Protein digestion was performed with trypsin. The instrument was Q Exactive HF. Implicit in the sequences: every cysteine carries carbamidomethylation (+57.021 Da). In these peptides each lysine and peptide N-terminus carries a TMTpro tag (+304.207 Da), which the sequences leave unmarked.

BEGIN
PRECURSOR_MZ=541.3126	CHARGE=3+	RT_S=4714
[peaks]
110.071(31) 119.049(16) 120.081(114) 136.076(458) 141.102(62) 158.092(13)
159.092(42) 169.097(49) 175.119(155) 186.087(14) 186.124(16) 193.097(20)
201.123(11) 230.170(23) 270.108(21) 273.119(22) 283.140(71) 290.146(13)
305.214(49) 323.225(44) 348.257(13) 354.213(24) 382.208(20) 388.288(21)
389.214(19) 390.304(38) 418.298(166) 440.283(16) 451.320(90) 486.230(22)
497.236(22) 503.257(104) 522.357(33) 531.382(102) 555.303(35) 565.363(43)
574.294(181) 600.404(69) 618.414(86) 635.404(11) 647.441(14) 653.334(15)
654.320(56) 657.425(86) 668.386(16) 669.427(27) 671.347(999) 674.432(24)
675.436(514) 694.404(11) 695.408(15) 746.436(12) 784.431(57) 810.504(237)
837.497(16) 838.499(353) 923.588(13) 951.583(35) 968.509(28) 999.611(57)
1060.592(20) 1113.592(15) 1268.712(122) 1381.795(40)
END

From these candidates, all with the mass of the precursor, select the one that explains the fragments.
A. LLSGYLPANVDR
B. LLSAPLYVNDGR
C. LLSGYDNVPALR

Best fit: A
For the b and y ions, the match counts are 13 for A, 4 for B and 7 for C.

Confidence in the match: 99%
Matched peaks: 671.347 = y6+, 675.436 = b4+, 136.076 = Imm-Y, 838.499 = b5+, 810.504 = a5+, 574.294 = y5+, 418.298 = b1+, 175.119 = y1+, 503.257 = y4+, 531.382 = b2+, 618.414 = b3+, 657.425 = b4-H2O+, 283.140 = internal PAN, 600.404 = b3-H2O+, 141.102 = internal PA-CO, 784.431 = y7+, 654.320 = y6-NH3+, 169.097 = internal PA, 305.214 = whole tag, 390.304 = a1+, 951.583 = b6+, 273.119 = y2-NH3+, 486.230 = y4-NH3+, 497.236 = internal PANVD, 382.208 = internal PANV, 389.214 = y3+, 653.334 = y6-H2O+, 186.087 = internal AN, 647.441 = a4+, 158.092 = y1-NH3+, 290.146 = y2+, 923.588 = a6+, 201.123 = internal LS
Likely also present: DFKPGDLIFAK, 4+, precursor 541.58. Ions: 451.320 = y1+, 522.357 = y2+, 669.427 = y3+, 999.611 = b3+, 1268.712 = b6+, 1381.795 = b7+